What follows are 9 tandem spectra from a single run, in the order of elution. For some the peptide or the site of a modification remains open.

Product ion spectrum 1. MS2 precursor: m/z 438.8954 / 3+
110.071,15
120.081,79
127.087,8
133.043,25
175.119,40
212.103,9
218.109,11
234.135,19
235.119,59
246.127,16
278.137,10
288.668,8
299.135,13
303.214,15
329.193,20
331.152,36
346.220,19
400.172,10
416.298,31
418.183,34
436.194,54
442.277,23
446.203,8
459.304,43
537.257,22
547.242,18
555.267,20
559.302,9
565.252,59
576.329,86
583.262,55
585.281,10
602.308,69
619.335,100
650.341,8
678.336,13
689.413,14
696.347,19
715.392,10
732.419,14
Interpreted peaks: 175.12 (y_1); 346.22 (y_2); 459.30 (y_3); 619.34 (y_4); 732.42 (y_5); 235.12 (b_2); 436.19 (b_4); 583.26 (b_5); 696.35 (b_6); 329.19 (y_2-NH3); 442.28 (y_3-NH3); 602.31 (y_4-NH3); 715.39 (y_5-NH3); 331.15 (b_3-H2O); 418.18 (b_4-H2O); 565.25 (b_5-H2O); 678.34 (b_6-H2O); 555.27 (a_5); 212.10 (int. PN); 299.14 (int. PNS); 446.20 (int. PNSF); 110.07 (immonium H); 120.08 (immonium F); 133.04 (immonium C(cam))
Shortlist: {"HPNSFIC(+57.02)LK(+43.01)R": "highly likely"}

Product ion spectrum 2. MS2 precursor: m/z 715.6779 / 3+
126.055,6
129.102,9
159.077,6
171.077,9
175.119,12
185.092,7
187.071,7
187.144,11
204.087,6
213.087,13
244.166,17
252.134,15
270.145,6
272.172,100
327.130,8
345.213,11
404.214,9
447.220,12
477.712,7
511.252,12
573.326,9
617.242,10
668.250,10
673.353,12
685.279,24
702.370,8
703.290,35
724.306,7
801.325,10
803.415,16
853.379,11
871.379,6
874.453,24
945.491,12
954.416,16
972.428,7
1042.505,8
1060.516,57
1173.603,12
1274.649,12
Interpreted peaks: 244.17 (y_2); 345.21 (y_3); 573.33 (y_5); 702.37 (y_6); 803.42 (y_7); 874.45 (y_8); 945.49 (y_9); 1060.52 (y_10); 1173.60 (y_11); 1274.65 (y_12); 673.35 (y_13++); 703.29 (b_6); 871.38 (b_8); 972.43 (b_9); 129.10 (y_1-H2O); 1042.51 (y_10-H2O); 685.28 (b_6-H2O); 954.42 (b_9-H2O); 477.71 (b_9-H2O++); 159.08 (int. N(+0.98)A-CO); 187.07 (int. N(+0.98)A); 252.13 (int. PAT-H2O); 270.15 (int. PAT)
Shortlist: {"EDKESNPATIN(+0.98)AATELDTPK": "almost certain"}

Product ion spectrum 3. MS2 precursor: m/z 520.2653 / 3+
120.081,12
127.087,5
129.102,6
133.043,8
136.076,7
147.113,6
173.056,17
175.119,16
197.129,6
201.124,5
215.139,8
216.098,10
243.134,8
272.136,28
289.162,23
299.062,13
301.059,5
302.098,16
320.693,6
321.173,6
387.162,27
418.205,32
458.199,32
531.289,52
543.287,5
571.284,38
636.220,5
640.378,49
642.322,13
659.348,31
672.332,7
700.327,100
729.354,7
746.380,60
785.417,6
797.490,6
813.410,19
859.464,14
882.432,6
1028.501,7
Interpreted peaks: 175.12 (y_1); 289.16 (y_2); 418.21 (y_3); 531.29 (y_4); 659.35 (y_5); 746.38 (y_6); 859.46 (y_7); 272.14 (b_2); 387.16 (b_3); 458.20 (b_4); 571.28 (b_5); 700.33 (b_6); 813.41 (b_7); 1028.50 (b_9); 642.32 (y_5-NH3); 321.17 (y_5-H2O++); 729.35 (y_6-NH3); 882.43 (b_8-H2O); 543.29 (a_5); 672.33 (a_6); 785.42 (a_7); 201.12 (int. LS); 215.14 (int. LE-CO); 216.10 (int. SQ); 243.13 (int. LE); 302.10 (int. DN(+0.98)A)
Shortlist: {"RDN(+0.98)ALELSQLENR": "almost certain"}

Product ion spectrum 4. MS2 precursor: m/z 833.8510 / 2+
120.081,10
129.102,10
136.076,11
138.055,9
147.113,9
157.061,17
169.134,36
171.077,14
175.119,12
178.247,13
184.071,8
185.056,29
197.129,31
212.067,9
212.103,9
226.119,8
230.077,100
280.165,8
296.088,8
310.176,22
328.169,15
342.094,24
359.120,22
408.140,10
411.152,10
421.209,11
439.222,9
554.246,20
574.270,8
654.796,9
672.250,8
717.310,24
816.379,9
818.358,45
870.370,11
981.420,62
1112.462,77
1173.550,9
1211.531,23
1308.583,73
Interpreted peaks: 147.11 (y_1); 310.18 (y_2); 439.22 (y_3); 554.25 (y_4); 717.31 (y_5); 818.36 (y_6); 981.42 (y_7); 1112.46 (y_8); 1211.53 (y_9); 1308.58 (y_10); 654.80 (y_10++); 230.08 (b_2); 359.12 (b_3); 129.10 (y_1-H2O); 421.21 (y_3-H2O); 212.07 (b_2-H2O); 342.09 (b_3-NH3); 169.13 (int. PV-CO); 197.13 (int. PV); 328.17 (int. PVM); 408.14 (int. YDE); 136.08 (immonium Y)
Shortlist: {"NN(+0.98)EPVMYTYDEYK": "about even", "N(+0.98)NEPVMYTYDEYK": "about even"}

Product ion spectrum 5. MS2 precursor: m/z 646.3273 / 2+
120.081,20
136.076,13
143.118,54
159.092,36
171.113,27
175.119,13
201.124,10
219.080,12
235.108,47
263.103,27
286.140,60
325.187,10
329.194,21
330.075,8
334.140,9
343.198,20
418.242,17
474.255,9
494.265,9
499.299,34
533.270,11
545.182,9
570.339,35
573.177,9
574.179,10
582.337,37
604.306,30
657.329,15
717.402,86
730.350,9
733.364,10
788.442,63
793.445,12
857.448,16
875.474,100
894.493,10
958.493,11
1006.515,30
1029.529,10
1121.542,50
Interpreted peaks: 175.12 (y_1); 329.19 (y_3); 499.30 (y_5); 570.34 (y_6); 717.40 (y_7); 788.44 (y_8); 875.47 (y_9); 1006.52 (y_10); 1121.54 (y_11); 171.11 (b_2); 286.14 (b_3); 143.12 (a_2); 219.08 (int. MS); 325.19 (int. GLGP); 120.08 (immonium F)
Shortlist: {"GIDMSAFAGLGPR": "almost certain"}

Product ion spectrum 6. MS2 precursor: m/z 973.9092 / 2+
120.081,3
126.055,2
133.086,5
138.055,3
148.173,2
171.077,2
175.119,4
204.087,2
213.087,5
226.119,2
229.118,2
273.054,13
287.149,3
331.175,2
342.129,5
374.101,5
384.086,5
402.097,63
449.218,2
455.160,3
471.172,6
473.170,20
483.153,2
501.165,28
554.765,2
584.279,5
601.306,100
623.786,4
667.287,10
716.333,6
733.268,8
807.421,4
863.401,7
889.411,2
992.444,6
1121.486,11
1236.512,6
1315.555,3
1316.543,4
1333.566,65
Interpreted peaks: 175.12 (y_1); 601.31 (y_5); 716.33 (y_6); 863.40 (y_7); 992.44 (y_8); 1121.49 (y_9); 1236.51 (y_10); 1333.57 (y_11); 667.29 (y_11++); 273.05 (b_2); 402.10 (b_3); 501.17 (b_4); 584.28 (y_5-NH3); 1315.56 (y_11-H2O); 1316.54 (y_11-NH3); 384.09 (b_3-H2O); 483.15 (b_4-H2O); 374.10 (a_3); 473.17 (a_4); 213.09 (int. PD); 226.12 (int. PQ); 229.12 (int. EV); 342.13 (int. PDE); 471.17 (int. PDEE); 733.27 (int. PDEEFD); 120.08 (immonium F)
Shortlist: {"C(+39.99)EEVIPDEEFDPQNSR": "more likely than not"}

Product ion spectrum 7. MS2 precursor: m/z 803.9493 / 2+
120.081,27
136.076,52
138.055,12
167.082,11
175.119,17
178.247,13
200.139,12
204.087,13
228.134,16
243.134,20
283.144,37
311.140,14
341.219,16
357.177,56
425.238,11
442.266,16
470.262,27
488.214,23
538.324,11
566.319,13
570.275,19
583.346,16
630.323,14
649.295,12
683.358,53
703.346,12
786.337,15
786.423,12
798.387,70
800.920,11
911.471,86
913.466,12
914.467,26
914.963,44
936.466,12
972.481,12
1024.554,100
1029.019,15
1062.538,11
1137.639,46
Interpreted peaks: 175.12 (y_1); 570.28 (y_4); 683.36 (y_5); 798.39 (y_6); 911.47 (y_7); 1024.55 (y_8); 1137.64 (y_9); 243.13 (b_2); 357.18 (b_3); 470.26 (b_4); 583.35 (b_5); 566.32 (b_5-NH3); 442.27 (a_4); 200.14 (int. NL-CO); 228.13 (int. NL); 341.22 (int. NLL)
Shortlist: {"LENLLLLDLQH(+15.99)NR": "more likely than not"}

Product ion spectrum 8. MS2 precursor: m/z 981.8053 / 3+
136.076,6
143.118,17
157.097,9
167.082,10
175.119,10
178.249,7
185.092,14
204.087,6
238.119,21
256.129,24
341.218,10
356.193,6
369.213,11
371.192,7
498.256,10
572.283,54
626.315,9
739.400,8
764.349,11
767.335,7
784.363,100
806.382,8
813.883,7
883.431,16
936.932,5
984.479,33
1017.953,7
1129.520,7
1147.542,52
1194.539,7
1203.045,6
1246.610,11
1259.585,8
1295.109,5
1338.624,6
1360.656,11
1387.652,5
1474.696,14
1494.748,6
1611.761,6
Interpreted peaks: 175.12 (y_1); 572.28 (y_4); 784.36 (y_6); 883.43 (y_7); 984.48 (y_8); 1147.54 (y_9); 1246.61 (y_10); 1360.66 (y_11); 1474.70 (y_12); 1611.76 (y_13); 806.38 (y_13++); 1017.95 (y_16++); 1203.05 (y_19++); 1259.59 (y_20++); 1295.11 (y_21++); 1338.62 (y_22++); 767.34 (y_6-NH3); 1194.54 (y_19-NH3++); 143.12 (a_2); 157.10 (int. PS-CO); 167.08 (int. PS-H2O); 185.09 (int. PS); 238.12 (int. PSA-H2O); 256.13 (int. PSA); 369.21 (int. LPSA); 371.19 (int. LEQ); 498.26 (int. PSALE); 626.32 (int. PSALEQ); 136.08 (immonium Y)
Shortlist: {"GLPSALEQLYMEHNNVYTVPDSYFR": "almost certain"}

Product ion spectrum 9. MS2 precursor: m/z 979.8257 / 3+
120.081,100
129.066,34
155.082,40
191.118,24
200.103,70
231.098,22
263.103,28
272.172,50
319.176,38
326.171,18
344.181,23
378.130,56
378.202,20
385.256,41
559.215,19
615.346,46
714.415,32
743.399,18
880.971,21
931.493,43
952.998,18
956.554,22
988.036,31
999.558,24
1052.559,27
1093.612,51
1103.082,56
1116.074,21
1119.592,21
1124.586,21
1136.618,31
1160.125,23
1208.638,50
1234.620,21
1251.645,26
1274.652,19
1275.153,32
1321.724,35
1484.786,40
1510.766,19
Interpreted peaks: nothing assigned
Shortlist: none found

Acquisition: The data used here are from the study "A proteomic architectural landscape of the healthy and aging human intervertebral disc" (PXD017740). Organism(s): Homo sapiens. Sample conditions: material: intervertebral disc; extract: 4M guanidine hydrochloride extract, tryptic peptides; fraction: high pH reversed-phase fraction 2. The proteins underwent trypsin digestion. Acquisition details: instrument Orbitrap Fusion Lumos, fragmentation HCD.